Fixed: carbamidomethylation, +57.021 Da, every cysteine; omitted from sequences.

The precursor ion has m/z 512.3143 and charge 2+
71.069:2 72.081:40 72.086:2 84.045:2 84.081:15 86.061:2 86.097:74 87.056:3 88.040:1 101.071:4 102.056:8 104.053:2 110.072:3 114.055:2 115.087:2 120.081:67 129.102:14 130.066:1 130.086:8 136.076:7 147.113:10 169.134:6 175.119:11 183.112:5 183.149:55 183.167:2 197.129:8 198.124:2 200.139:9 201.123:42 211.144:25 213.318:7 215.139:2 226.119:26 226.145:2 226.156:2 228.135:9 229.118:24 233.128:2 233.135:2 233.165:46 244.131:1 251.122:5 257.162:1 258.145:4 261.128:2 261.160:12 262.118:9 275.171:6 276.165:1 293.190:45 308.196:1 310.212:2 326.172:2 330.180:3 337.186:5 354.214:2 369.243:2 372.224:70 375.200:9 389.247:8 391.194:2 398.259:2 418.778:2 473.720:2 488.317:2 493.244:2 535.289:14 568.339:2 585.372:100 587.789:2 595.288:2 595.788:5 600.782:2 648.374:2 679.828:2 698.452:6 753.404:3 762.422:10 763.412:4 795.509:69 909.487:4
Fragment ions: 72.081 (V immonium), 84.045 (E-H2O immonium), 86.097 (L/I immonium), 102.056 (E immonium), 169.134 (PV-CO internal), 175.119 (y1), 183.149 (PL-CO internal), 197.129 (PV internal), 201.123 (a2), 211.144 (PL internal), 215.139 (LT internal), 229.118 (b2), 276.165 (y2), 293.190 (y5++), 308.196 (PLP internal), 310.212 (LPV internal), 326.172 (b3), 372.224 (y3-NH3), 389.247 (y3), 398.259 (y7++), 488.317 (y4), 568.339 (y5-NH3), 585.372 (y5), 698.452 (y6), 795.509 (y7)
Leading candidate: VEPLPVLTR
P(correct): 0.99
Modified residues: none
Elemental formula: C47H82N12O13
Bond coverage: 7 of 8
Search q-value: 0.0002
Precursor neutral mass: 1022.614 Da
Order not fixed by the main ion series: V1-E2

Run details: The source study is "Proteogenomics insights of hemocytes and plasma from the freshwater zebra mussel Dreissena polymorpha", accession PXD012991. Source organism: Dreissena polymorpha. Protein cleavage by trypsin. The spectra were recorded on Q Exactive.